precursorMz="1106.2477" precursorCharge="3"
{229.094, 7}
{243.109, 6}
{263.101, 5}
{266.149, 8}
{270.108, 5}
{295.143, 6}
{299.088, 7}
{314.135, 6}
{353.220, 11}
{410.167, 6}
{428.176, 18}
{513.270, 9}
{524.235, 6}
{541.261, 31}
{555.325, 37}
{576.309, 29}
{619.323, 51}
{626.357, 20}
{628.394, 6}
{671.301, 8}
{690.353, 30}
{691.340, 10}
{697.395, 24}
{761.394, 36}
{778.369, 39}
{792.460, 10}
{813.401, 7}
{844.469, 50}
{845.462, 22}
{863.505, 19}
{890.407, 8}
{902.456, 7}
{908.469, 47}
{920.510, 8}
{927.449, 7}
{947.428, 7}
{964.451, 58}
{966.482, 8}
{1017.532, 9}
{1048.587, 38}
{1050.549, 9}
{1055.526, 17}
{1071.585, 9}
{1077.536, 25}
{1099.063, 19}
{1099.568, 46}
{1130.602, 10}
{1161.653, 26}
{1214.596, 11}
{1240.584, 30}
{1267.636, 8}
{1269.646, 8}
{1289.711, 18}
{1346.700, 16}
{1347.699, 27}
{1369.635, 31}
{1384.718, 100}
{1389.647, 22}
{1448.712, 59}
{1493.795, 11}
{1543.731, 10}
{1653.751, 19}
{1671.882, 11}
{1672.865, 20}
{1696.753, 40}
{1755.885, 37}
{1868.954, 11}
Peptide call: VLTLDLHAGQIQGFFDIPTDNLFAAPVM(+15.99)TR - 90%
Elemental formula: C151H234N38O44S
Monoisotopic mass: 3315.6962 Da
Intensity explained: 48%
Backbone bonds with an ion: 13 of 29
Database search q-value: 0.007
Identified fragments:
314.135,PTD internal
410.167,FFD internal
428.176,PTDN internal
541.261,PTDNL internal
555.325,y5-CH4SO
619.323,y5
626.357,y6-CH4SO
690.353,y6
697.395,y7-CH4SO
761.394,y7
792.460,b7
863.505,b8
908.469,y8
920.510,b9
1048.587,b10
1071.585,y10-CH4SO
1161.653,b11
1269.646,b23-H2O^2
1289.711,b12
1384.718,y13-CH4SO
1448.712,y13
1493.795,b14
1755.885,b16
1868.954,b17

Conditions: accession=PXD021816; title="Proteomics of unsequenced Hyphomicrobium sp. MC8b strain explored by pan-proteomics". Source species: Hyphomicrobium sp. MC8b. The sample: strain: MC8b; material: cells; medium: mineral minimal medium; time: exponential phase; genome: PRJEB40967. The protein sample was treated with trypsin for digestion. The instrument used was Q Exactive HF.